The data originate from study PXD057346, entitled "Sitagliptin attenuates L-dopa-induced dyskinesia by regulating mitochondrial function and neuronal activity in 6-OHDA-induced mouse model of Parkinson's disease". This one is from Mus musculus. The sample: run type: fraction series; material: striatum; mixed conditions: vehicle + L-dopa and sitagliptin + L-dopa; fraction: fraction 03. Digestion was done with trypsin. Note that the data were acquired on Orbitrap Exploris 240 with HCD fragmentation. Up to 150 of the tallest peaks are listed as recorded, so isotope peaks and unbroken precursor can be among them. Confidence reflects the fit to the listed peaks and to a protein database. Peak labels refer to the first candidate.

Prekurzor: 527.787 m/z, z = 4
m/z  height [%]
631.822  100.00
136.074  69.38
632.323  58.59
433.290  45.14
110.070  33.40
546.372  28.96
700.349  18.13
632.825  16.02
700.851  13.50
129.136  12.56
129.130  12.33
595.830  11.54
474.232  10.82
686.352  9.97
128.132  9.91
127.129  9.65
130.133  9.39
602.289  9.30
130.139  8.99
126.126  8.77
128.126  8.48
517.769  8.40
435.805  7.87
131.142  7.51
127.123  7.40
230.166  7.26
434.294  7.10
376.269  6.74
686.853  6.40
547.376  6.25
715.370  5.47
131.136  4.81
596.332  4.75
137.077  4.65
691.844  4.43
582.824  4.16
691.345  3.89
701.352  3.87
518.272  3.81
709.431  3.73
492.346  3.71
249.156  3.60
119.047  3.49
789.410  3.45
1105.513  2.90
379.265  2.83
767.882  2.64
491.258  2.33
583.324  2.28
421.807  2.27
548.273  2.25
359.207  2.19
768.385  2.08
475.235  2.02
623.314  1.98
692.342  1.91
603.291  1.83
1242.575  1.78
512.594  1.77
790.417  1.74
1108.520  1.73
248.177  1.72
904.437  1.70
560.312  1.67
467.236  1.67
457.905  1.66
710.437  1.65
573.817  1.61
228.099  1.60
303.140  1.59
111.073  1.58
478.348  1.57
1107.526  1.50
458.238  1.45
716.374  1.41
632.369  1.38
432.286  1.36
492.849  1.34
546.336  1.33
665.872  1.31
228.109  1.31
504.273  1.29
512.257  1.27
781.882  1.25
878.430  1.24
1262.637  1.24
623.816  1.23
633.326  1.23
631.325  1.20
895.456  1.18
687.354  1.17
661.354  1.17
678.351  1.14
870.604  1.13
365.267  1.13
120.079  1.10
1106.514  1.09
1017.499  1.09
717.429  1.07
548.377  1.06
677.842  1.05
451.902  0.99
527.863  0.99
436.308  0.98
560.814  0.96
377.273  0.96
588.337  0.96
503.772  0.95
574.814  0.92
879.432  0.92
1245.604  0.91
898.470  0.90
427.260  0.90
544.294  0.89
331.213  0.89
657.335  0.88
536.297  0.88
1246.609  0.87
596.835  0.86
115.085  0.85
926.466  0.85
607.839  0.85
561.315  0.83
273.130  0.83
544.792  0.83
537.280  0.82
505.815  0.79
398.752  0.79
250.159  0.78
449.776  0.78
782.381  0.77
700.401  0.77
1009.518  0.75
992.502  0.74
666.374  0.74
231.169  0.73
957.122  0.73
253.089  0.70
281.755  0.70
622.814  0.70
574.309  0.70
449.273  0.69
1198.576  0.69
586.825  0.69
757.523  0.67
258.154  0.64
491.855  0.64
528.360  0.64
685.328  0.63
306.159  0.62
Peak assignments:
376.27 y1
433.29 y2
546.37 y3
709.43 y4
359.21 b1
474.23 b2
602.29 b3
715.37 b4
878.43 b5
517.77 b6^2
574.31 b7^2
1262.64 b8
631.82 b8^2
700.35 b9^2
467.24 b9^3
781.88 b10^2
528.36 y3-H2O
1017.50 b6-NH3
1245.60 b8-NH3
622.81 b8-H2O^2
623.31 b8-NH3^2
691.35 b9-H2O^2
691.84 b9-NH3^2
331.21 a1
253.09 int(DH)
548.27 int(YRID)
110.07 immonium H
136.07 immonium Y
230.17 whole tag
126.13 reporter
127.12 reporter
127.13 reporter
128.13 reporter
128.13 reporter
129.13 reporter
129.14 reporter
130.13 reporter
130.14 reporter
131.14 reporter
131.14 reporter
111.07 immonium H iso1
137.08 immonium Y iso1
231.17 whole tag iso1
377.27 y1 iso1
434.29 y2 iso1
475.24 b2 iso1
518.27 b6^2 iso1
547.38 y3 iso1
548.38 y3 iso2
574.81 b7^2 iso1
603.29 b3 iso1
623.82 b8-NH3^2 iso1
632.32 b8^2 iso1
632.83 b8^2 iso2
633.33 b8^2 iso3
692.34 b9-NH3^2 iso1
700.85 b9^2 iso1
701.35 b9^2 iso2
710.44 y4 iso1
716.37 b4 iso1
782.38 b10^2 iso1
879.43 b5 iso1
1246.61 b8-NH3 iso1
Best candidate: [TMT6plex]-EDQIYRIDHYLGK[TMT6plex] - 0.99
Theoretical neutral mass: 2107.1468 Da; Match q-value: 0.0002; Protein match: Glucose-6-phosphate 1-dehydrogenase X (G6pdx, Q00612); Position in protein: 193-205; Taxon: Mus musculus; Stretches of unproven order: none